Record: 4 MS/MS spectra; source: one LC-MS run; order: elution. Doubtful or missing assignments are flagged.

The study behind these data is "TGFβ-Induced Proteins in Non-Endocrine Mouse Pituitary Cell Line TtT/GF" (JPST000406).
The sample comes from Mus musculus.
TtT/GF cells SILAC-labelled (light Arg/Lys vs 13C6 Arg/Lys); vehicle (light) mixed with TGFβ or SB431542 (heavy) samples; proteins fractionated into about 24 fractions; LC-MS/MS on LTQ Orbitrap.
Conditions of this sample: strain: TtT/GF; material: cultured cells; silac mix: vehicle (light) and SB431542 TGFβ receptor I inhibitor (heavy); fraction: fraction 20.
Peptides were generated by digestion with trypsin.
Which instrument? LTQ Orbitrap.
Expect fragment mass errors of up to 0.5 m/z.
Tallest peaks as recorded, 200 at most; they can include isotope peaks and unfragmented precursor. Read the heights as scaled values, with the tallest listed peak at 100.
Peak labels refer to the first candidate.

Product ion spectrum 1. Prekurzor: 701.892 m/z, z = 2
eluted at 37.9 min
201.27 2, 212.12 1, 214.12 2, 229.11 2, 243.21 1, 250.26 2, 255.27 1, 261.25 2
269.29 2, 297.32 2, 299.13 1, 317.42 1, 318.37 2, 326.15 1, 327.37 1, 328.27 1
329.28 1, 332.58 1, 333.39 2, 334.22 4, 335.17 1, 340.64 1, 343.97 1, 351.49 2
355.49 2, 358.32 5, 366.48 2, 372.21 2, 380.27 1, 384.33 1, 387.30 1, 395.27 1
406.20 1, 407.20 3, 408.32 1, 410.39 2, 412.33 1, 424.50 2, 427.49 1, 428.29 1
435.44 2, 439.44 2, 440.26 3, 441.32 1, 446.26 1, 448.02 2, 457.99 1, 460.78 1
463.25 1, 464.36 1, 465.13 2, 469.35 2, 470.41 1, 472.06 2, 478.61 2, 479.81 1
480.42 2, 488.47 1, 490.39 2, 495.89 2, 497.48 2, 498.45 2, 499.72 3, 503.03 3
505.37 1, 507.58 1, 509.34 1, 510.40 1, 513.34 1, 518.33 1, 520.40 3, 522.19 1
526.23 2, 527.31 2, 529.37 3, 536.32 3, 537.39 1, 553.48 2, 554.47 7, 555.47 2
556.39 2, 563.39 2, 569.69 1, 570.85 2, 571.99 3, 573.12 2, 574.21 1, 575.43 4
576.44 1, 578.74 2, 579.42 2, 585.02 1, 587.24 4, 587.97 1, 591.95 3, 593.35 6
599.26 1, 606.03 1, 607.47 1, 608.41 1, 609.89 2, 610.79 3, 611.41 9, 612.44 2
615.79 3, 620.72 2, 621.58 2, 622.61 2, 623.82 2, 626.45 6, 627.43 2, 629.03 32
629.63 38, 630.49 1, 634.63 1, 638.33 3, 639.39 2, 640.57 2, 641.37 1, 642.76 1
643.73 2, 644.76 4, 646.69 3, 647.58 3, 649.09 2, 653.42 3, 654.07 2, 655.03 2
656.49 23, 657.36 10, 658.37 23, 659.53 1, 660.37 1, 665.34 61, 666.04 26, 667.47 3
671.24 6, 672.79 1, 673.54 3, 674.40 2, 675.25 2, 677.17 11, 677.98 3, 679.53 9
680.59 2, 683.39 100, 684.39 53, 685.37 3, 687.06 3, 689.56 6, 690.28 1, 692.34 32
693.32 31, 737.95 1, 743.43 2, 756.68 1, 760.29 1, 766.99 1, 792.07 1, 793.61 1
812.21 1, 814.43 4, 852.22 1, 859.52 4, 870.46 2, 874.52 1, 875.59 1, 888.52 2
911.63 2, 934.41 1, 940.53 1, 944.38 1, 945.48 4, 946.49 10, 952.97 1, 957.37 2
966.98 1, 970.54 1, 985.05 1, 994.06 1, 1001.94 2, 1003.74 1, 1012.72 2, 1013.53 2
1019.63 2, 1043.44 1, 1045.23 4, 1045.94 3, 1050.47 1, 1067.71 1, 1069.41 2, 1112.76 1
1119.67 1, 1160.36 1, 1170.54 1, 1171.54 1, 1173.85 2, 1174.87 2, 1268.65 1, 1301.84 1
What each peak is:
- y7, 859.52
- y8, 946.49
- b4-NH3, 440.26
- b5-H2O, 526.23
Sequence: NNEVSFSQIK(+6.02)PK(+6.02) (outside chance)

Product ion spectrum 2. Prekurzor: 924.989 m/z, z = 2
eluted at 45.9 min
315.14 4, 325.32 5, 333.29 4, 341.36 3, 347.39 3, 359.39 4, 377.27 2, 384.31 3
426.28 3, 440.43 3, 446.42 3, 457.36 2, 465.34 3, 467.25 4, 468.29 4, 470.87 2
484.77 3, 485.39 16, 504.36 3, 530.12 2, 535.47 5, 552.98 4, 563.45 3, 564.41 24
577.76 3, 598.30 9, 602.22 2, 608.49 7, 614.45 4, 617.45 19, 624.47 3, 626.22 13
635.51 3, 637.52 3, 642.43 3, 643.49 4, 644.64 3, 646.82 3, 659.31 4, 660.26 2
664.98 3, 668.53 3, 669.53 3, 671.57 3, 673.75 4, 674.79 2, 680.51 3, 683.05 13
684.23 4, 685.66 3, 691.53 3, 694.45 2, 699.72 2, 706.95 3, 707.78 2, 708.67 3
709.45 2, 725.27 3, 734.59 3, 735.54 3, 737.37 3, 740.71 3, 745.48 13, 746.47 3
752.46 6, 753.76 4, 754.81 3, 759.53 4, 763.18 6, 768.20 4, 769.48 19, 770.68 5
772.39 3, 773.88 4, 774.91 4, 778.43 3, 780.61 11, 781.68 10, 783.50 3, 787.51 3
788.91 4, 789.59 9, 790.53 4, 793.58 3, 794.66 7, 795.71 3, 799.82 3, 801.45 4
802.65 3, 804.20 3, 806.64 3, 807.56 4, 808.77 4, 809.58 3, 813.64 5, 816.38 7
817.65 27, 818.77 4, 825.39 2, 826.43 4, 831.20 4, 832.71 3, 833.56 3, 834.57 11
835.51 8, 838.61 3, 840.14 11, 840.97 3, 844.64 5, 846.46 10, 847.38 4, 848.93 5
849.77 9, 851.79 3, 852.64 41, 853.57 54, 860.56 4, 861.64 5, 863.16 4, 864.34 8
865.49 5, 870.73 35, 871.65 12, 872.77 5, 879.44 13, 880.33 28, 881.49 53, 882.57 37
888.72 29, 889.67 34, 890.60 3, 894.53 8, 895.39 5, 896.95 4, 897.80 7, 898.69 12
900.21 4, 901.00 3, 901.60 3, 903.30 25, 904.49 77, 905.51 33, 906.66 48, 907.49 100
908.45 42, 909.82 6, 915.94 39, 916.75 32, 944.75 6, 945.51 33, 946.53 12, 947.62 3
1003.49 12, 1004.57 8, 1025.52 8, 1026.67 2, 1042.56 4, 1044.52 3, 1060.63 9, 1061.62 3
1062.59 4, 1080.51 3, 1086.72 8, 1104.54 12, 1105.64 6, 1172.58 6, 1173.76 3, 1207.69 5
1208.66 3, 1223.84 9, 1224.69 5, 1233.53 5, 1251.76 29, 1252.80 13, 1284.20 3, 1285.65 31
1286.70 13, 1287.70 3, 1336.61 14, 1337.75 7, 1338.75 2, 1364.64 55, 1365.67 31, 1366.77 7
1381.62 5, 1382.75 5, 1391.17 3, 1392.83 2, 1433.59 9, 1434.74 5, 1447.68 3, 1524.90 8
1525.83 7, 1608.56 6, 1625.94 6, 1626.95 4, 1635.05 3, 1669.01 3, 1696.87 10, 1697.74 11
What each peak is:
- y3, 325.32
- y4, 485.39
- y5, 598.30
- y6, 745.48
- y7, 846.46
- y8, 945.51
- y9, 1060.63
- y12, 1285.65
- y15 2+, 817.65
- y16 2+, 881.49
- b5, 564.41
- b8, 789.59
- b9, 904.49
- b10, 1003.49
- b11, 1104.54
- b12, 1251.76
- b13, 1364.64
- b13 2+, 683.05
- b14, 1524.90
- b15, 1625.94
- b16, 1696.87
- y9-H2O, 1042.56
- b8-NH3, 772.39
- b11-H2O, 1086.72
- precursor-H2O 2+, 915.94
- y6 isotope, 746.47
- b8 isotope, 790.53
- y7 isotope, 847.38
- b9 isotope, 905.51
- y8 isotope, 946.53
- b10 isotope, 1004.57
- y9 isotope, 1061.62
- b11 isotope, 1105.64
- b12 isotope, 1252.80
- y12 isotope, 1286.70
- b13 isotope, 1365.67
- b14 isotope, 1525.83
- b15 isotope, 1626.95
- b16 isotope, 1697.74
Sequence: SQSVR(+6.02)PGADVTFIC(+57.02)TAK(+6.02) (secure)

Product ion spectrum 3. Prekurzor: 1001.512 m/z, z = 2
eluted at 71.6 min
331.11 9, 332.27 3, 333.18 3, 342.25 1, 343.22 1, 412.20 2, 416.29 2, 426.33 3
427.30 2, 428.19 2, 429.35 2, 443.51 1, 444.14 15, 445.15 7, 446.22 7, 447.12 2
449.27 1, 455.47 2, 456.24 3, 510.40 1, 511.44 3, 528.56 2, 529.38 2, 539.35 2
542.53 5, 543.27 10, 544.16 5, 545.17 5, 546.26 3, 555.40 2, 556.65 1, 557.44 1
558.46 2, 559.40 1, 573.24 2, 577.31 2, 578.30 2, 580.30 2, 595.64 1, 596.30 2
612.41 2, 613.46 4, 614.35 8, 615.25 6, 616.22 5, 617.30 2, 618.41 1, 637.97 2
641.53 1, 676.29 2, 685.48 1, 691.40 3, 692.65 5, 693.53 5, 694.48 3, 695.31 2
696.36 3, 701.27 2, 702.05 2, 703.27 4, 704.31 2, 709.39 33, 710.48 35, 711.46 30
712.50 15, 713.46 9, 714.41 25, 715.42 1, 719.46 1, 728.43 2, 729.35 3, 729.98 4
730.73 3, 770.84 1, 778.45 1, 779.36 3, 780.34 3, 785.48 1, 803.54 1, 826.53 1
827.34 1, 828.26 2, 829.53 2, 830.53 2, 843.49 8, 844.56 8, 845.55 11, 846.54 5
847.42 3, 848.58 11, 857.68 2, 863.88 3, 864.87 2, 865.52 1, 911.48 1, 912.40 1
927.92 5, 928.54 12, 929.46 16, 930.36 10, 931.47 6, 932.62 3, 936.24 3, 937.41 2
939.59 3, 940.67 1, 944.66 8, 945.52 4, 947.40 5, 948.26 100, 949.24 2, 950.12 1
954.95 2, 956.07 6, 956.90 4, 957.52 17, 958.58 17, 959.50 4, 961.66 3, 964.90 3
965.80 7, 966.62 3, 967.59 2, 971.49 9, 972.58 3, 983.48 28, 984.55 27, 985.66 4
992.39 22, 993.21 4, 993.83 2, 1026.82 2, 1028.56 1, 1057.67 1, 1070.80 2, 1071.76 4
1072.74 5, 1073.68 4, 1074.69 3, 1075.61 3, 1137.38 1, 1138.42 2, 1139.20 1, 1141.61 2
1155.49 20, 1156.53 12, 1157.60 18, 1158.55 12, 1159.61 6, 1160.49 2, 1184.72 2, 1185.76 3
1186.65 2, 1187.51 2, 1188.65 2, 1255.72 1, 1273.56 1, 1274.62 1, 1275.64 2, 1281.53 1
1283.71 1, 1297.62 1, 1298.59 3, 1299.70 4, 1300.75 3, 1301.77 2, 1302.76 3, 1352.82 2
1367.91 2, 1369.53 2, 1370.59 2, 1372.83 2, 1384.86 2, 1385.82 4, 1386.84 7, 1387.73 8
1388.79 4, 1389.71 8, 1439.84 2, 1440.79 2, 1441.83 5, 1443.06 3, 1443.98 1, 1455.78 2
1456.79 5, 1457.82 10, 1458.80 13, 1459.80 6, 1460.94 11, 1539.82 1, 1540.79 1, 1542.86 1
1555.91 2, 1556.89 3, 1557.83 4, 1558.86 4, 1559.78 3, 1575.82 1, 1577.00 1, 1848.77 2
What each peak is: -
Sequence: no peptide assigned

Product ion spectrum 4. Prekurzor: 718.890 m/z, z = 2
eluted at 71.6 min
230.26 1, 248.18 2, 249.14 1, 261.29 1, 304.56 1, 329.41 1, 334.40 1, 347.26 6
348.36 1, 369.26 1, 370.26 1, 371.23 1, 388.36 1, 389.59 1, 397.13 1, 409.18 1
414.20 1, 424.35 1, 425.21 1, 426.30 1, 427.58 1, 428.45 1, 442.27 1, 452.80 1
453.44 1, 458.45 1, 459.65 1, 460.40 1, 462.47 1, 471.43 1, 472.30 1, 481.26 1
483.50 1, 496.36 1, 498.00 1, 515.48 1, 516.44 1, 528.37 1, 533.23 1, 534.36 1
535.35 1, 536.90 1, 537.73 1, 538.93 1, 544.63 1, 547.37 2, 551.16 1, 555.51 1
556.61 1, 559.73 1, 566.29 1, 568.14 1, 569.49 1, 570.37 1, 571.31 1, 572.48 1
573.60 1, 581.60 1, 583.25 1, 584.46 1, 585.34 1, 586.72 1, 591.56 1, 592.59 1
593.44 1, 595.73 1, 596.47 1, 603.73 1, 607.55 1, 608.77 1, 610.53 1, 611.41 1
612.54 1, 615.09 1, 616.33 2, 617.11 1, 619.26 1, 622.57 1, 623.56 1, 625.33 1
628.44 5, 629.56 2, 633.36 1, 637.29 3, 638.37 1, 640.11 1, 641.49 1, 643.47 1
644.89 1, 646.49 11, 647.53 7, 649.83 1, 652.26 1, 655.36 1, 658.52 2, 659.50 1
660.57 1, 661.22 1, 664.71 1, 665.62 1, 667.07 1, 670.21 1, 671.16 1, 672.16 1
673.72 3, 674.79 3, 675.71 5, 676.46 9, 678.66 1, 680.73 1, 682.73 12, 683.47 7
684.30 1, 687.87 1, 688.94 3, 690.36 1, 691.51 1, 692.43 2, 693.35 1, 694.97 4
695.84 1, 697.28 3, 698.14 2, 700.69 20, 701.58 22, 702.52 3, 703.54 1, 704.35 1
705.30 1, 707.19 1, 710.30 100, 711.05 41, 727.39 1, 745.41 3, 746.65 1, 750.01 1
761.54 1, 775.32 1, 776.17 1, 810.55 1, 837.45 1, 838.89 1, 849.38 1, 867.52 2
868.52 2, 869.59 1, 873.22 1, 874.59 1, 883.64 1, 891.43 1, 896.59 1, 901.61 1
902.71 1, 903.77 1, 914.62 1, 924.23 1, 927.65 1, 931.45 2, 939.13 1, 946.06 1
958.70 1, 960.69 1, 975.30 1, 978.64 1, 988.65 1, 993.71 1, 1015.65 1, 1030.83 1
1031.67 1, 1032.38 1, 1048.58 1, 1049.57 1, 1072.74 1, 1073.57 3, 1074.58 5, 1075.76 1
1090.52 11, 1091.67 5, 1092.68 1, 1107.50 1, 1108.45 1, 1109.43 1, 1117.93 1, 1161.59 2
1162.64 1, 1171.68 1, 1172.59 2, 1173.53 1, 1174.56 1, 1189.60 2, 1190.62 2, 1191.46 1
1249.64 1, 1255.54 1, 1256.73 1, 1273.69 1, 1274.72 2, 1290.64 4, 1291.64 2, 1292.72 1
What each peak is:
- y3, 347.26
- y6, 745.41
- b5, 692.43
- b8, 1090.52
- b9, 1189.60
- b8-NH3, 1073.57
- precursor-H2O 2+, 710.30
- b5 isotope, 693.35
- b8 isotope, 1091.67
- b9 isotope, 1190.62
Sequence: QFLFRPWDVTK (favoured)